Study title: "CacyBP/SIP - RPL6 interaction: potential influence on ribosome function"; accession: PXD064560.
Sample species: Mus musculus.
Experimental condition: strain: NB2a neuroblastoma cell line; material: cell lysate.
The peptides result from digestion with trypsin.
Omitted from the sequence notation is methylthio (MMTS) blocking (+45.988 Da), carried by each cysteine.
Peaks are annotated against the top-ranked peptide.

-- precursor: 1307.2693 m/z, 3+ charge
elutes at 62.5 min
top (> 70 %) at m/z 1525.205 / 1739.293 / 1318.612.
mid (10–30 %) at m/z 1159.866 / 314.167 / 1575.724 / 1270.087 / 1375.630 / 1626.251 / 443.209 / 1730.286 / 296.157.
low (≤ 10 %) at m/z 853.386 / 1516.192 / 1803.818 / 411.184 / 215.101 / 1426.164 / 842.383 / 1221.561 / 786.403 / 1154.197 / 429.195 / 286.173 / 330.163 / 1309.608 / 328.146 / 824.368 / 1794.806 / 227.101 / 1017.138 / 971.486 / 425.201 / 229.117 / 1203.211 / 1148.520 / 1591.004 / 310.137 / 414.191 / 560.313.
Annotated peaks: y4 = 560.313 | y6 +PE = 786.403 | y8 +AN = 971.486 | y21²⁺ = 1221.561 | y22²⁺ +P = 1270.087 | y23²⁺ +P = 1318.612 | y24²⁺ +N = 1375.630 | y25²⁺ +T = 1426.164 | y27²⁺ +PT = 1525.205 | y29²⁺ +TT = 1626.251 | y31²⁺ +PE = 1739.293 | y32²⁺ +E = 1803.818 | b2 +(+42.01)-AT = 215.101 | b3 +V = 314.167 | b4 +E = 443.209 | b15 = 1575.724 | y23-H2O²⁺ = 1309.608 | y27-H2O²⁺ = 1516.192 | y31-H2O²⁺ = 1730.286 | y32-H2O²⁺ = 1794.806 | b3-H2O = 296.157 | b4-H2O = 425.201 | b8-H2O = 853.386 | a3 = 286.173 | internal-EP = 227.101 | internal-VE = 229.117 | internal-PET-H2O = 310.137 | internal-PET = 328.146 | internal-TVE = 330.163 | internal-PTTN = 414.191 | internal-PETT = 429.195
Interpretation: (+42.01)-ATVEPETTPTTNPPPAEEEKTESNQEVANPEHYIK
Posterior probability: 90%
Lower-ranked matches: -
Mass error: -10.8 ppm | Neutral mass: 3918.786 Da | Stretches of unproven order: A1-T2, P5-E6, P9-T10, A16-V27, A28-N29, P30-E31, H32-K35